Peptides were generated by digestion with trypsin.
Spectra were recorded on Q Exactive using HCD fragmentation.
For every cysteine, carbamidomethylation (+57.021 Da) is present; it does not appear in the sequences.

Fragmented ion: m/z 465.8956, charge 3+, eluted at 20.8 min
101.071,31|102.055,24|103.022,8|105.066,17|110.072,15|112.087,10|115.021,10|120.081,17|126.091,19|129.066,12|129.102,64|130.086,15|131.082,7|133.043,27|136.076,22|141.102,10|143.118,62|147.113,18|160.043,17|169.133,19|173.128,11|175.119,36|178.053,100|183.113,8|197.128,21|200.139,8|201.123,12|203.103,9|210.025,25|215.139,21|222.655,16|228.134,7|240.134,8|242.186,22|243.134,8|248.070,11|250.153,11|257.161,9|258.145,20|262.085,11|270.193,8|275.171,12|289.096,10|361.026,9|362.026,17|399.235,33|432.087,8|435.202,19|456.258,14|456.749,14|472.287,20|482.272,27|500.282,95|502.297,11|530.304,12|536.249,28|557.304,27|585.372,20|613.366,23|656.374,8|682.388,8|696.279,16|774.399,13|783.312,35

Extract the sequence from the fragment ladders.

The precursor m/z of 465.8956 at charge 3+ translates to a neutral mass of 1394.665 Da.

With water plus a proton (19.018) as the starting point, the y ladder from the C-terminus reads:
y1 147.113: +128.095 = K
y2 275.171: +128.058 = Q
y3 435.202: +160.031 = C(+57.02)
y4 536.249: +101.047 = T
y5 696.279: +160.030 = C(+57.02)
y6 783.312: +87.033 = S
Last y -> MH+ (whole peptide): 612.36 = residues left unassigned

b-ion series, N-terminus onward, starting at 1.007 (a proton):
b2 270.193: +269.186 = a gap that could be L/I + R
b3 399.235: +129.042 = E
b4 500.282: +101.047 = T
b5 613.366: +113.084 = L/I

Sequence with mass gaps: [269.186 Da]ETLSCTCQK. L = Leu or Ile.

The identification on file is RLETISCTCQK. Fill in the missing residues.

269.186 = RL (calculated 269.185)
Total: 1394.665 Da calculated, 1394.665 Da from the precursor.

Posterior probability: 99%
Fragment matches: [(147.113, "y1"), (275.171, "y2"), (435.202, "y3"), (536.249, "y4"), (696.279, "y5"), (783.312, "y6"), (270.193, "b2"), (399.235, "b3"), (500.282, "b4"), (613.366, "b5"), (129.102, "y1-H2O"), (130.086, "y1-NH3"), (257.161, "y2-H2O"), (258.145, "y2-NH3"), (482.272, "b4-H2O"), (682.388, "b6-H2O"), (472.287, "a4"), (585.372, "a5"), (101.071, "imm(Q)"), (102.055, "imm(E)"), (112.087, "imm(R-NH3)"), (133.043, "imm(C(cam))")]